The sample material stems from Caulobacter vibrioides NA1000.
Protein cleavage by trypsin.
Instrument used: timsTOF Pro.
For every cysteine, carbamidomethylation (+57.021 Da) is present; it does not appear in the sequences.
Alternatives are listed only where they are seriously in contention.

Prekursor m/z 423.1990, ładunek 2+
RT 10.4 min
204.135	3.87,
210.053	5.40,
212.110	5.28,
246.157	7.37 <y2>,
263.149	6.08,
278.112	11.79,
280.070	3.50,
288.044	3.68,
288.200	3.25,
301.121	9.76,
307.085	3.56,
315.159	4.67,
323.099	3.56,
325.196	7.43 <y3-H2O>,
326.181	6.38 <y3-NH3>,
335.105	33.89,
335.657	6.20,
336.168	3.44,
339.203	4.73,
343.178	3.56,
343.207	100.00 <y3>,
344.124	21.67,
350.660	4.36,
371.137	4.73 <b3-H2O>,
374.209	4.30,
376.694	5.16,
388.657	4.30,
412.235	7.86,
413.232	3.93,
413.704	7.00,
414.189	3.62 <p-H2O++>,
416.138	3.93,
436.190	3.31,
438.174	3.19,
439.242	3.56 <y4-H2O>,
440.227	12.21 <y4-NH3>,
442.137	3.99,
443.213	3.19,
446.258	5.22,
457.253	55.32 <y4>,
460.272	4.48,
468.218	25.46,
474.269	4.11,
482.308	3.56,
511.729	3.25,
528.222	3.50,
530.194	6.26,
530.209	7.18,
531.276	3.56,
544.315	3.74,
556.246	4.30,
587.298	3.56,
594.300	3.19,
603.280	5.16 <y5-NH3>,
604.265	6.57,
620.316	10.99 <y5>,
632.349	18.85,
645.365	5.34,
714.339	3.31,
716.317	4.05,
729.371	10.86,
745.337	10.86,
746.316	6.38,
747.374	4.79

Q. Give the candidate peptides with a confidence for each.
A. [Gln->pyro-Glu]-QNYNPAR (secure, 99%)

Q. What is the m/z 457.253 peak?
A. m/z 457.253 is labelled y4, which refers to the last 4 residues (NPAR), charge 1+.

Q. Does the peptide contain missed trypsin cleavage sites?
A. None were missed.